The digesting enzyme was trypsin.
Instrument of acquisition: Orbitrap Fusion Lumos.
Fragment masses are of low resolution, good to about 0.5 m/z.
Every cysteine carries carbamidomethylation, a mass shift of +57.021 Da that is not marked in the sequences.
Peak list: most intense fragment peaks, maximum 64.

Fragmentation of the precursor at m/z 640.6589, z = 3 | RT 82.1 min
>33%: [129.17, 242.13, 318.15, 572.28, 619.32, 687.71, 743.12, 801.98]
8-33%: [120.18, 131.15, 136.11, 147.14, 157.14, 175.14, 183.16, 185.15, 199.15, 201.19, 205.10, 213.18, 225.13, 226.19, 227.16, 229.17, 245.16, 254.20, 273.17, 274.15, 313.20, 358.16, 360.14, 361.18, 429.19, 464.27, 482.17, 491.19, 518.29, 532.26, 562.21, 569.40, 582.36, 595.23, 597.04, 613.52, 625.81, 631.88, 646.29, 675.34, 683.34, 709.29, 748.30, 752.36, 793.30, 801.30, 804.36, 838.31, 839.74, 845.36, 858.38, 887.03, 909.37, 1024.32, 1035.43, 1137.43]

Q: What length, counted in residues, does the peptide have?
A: It contains 16 residues.

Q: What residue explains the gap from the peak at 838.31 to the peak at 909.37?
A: The spacing of 71.06 matches alanine (A), whose residue mass is 71.04.

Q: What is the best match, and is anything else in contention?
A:
1. IQALEDILDAEHPNWR [near certain]

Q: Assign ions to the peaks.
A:
m/z 157.14: y1-H2O or b3(2+)
m/z 175.14: y1
m/z 225.13: b2-NH3
m/z 242.13: b2
m/z 313.20: b3
m/z 361.18: y2
m/z 569.40: y9(2+)
m/z 572.28: y4
m/z 625.81: y10(2+)
m/z 683.34: y11(2+)
m/z 709.29: y5
m/z 748.30: y12(2+)
m/z 804.36: y13(2+)
m/z 838.31: y6
m/z 909.37: y7

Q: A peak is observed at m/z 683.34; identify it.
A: m/z 683.34, ion y11(2+), the last 11 residues (DILDAEHPNWR), charge 2+.

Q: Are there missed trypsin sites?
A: The peptide contains none.

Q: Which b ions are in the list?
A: b2 and b3.

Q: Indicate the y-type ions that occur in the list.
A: y1, y2, y4, y5, y6, y7, y9, y10, y11, y12 and y13.